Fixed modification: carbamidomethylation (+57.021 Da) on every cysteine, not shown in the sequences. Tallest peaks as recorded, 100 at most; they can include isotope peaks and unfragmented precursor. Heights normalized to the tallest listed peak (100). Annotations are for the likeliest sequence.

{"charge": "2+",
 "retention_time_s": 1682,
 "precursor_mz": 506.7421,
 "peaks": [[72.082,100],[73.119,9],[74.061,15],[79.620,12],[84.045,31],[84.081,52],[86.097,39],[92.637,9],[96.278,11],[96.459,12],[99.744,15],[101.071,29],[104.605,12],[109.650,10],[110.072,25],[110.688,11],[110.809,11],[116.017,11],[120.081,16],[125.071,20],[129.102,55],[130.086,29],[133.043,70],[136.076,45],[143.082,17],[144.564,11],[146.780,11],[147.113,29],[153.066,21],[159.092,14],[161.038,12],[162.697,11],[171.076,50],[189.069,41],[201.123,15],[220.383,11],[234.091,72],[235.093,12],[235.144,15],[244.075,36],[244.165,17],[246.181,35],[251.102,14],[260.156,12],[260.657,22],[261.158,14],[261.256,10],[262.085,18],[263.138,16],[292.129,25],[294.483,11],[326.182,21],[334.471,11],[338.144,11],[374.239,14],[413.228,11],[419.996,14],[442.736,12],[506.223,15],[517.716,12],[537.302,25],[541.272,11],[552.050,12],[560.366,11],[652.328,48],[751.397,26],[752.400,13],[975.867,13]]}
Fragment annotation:
| m/z | ion |
|---|---|
| 147.113 | y1+ |
| 246.181 | y2+ |
| 374.239 | y3+ |
| 537.302 | y4+ |
| 652.328 | y5+ |
| 751.397 | y6+ |
| 262.085 | b2+ |
| 129.102 | y1-H2O+ |
| 130.086 | y1-NH3+ |
| 244.075 | b2-H2O+ |
| 133.043 | a1+ |
| 234.091 | a2+ |
| 506.223 | VDYQ internal |
| 72.082 | immonium V |
| 74.061 | immonium T |
| 84.045 | immonium Q-NH3 |
| 84.081 | immonium K-NH3 |
| 101.071 | immonium Q |
| 136.076 | immonium Y |
| 235.093 | a2+ isotope |
| 752.400 | y6+ isotope |
Sequence: CTVDYQVK
Confidence in the match: very high
PTMs: only the fixed ones | Formula: C43H69N11O15S | Theoretical neutral mass: 1011.4695 Da | Mass error: +0.1 ppm | Explained intensity: 51% | Backbone bonds with an ion: 6 of 7 | Order not shown by the fragments: C1-T2

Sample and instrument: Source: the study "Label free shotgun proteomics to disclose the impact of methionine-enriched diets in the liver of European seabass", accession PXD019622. Sample: Dicentrarchus labrax. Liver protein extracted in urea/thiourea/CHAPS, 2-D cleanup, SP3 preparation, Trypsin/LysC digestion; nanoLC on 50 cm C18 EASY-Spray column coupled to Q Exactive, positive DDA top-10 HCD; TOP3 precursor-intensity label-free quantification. Conditions of this sample: material: liver; time: 85 days of feeding. Proteolytic enzyme: trypsin. Spectrometer: Q Exactive.